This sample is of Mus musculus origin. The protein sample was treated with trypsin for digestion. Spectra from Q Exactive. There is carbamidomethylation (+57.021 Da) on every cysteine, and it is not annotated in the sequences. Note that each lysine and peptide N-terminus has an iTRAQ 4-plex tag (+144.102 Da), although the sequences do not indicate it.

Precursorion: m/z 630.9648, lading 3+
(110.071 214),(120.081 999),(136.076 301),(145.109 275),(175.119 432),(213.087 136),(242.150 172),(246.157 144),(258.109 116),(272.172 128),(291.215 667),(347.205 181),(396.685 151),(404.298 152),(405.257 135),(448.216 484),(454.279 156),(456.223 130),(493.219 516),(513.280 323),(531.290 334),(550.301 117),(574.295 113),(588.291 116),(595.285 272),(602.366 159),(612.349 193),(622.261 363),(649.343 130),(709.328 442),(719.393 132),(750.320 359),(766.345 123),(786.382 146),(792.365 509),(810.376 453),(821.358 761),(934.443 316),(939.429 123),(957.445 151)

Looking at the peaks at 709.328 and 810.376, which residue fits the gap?
A difference of 101.048 is observed; it matches threonine (T), residue mass 101.048.

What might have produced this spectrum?
TSDFNTFLAQEGCTR, almost certain

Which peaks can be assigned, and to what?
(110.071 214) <unknown>,(120.081 999) <F immonium>,(136.076 301) <unknown>,(145.109 275) <cleaved tag>,(175.119 432) <y(1)>,(213.087 136) <unknown>,(242.150 172) <unknown>,(246.157 144) <b(1)>,(258.109 116) <int(QE)>,(272.172 128) <unknown>,(291.215 667) <unknown>,(347.205 181) <unknown>,(396.685 151) <unknown>,(404.298 152) <unknown>,(405.257 135) <unknown>,(448.216 484) <b(3)>,(454.279 156) <unknown>,(456.223 130) <unknown>,(493.219 516) <y(4)>,(513.280 323) <unknown>,(531.290 334) <unknown>,(550.301 117) <unknown>,(574.295 113) <unknown>,(588.291 116) <unknown>,(595.285 272) <b(4)>,(602.366 159) <unknown>,(612.349 193) <unknown>,(622.261 363) <y(5)>,(649.343 130) <unknown>,(709.328 442) <b(5)>,(719.393 132) <unknown>,(750.320 359) <y(6)>,(766.345 123) <unknown>,(786.382 146) <unknown>,(792.365 509) <b(6)-18>,(810.376 453) <b(6)>,(821.358 761) <y(7)>,(934.443 316) <y(8)>,(939.429 123) <b(7)-18>,(957.445 151) <b(7)>

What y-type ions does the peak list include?
y1, y4, y5, y6, y7 and y8.

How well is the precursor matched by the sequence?
Calc. m/z 630.9639, error +1.4 ppm.

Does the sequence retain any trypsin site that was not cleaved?
Missed cleavages: none.